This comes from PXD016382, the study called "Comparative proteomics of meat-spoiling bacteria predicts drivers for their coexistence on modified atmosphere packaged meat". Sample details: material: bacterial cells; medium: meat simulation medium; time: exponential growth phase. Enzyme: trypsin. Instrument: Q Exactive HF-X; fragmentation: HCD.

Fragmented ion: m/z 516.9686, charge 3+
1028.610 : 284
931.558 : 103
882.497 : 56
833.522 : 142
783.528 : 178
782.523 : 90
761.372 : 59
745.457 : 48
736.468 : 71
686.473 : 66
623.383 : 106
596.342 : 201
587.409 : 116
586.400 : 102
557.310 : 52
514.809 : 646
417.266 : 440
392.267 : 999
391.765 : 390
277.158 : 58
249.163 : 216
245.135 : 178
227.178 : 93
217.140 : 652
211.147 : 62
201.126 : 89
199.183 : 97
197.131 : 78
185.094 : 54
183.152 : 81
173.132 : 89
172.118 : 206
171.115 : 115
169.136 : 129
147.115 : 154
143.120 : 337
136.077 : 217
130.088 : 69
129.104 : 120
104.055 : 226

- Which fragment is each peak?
  immonium M 104.06; y1-H2O 129.10; y1-NH3 130.09; immonium Y 136.08; y1 147.12; a2 217.14; b2 245.14; y9^2 514.81; y10^2 596.34; y6 745.46; y8 931.56; y9 1028.61

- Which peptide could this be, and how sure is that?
  MLLYPSVDKLLEK, near certain, 99%

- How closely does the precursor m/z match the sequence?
  The calculated value is m/z 516.9617, and the resulting error is +13.3 ppm.

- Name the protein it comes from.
  DNA-directed RNA polymerase subunit omega (rpoZ, A0AB35FXF4, Leuconostoc gelidum), residues 1 to 13.

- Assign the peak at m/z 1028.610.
  Identity of m/z 1028.610: y9 - the last 9 residues (PSVDKLLEK), charge 1+.

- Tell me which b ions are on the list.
  b2.